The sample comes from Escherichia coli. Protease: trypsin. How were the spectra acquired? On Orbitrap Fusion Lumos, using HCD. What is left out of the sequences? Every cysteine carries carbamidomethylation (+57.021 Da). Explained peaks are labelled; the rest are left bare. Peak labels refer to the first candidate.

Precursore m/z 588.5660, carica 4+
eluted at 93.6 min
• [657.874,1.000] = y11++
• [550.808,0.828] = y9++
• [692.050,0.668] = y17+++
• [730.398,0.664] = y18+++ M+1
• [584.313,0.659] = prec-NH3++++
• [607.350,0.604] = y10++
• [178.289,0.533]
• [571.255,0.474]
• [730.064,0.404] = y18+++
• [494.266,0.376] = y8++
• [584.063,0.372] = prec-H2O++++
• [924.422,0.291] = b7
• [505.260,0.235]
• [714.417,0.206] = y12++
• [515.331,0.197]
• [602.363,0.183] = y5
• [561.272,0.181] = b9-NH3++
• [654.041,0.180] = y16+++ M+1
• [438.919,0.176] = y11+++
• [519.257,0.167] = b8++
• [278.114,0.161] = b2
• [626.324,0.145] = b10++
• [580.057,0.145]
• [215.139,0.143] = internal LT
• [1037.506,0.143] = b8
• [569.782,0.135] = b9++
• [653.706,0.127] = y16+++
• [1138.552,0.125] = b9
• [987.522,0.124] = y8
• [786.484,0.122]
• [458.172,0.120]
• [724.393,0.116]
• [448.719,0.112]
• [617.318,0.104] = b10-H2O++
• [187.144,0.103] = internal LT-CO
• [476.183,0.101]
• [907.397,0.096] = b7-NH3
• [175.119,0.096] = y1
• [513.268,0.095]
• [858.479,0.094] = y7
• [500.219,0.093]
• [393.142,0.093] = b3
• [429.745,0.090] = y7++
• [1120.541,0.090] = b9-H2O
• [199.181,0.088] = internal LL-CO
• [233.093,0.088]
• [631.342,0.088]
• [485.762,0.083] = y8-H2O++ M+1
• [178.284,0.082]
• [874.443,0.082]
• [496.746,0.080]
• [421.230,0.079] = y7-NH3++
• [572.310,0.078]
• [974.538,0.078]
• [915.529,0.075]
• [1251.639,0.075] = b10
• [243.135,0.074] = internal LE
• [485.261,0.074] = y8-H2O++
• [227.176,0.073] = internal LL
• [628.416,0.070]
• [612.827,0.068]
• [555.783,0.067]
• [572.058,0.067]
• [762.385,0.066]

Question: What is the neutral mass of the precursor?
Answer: Mass (neutral) 2350.235 Da, computed as (m/z − 1.00728) × 4.

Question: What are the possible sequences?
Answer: YNDLRDFLTLLEQQGELKR [0.99]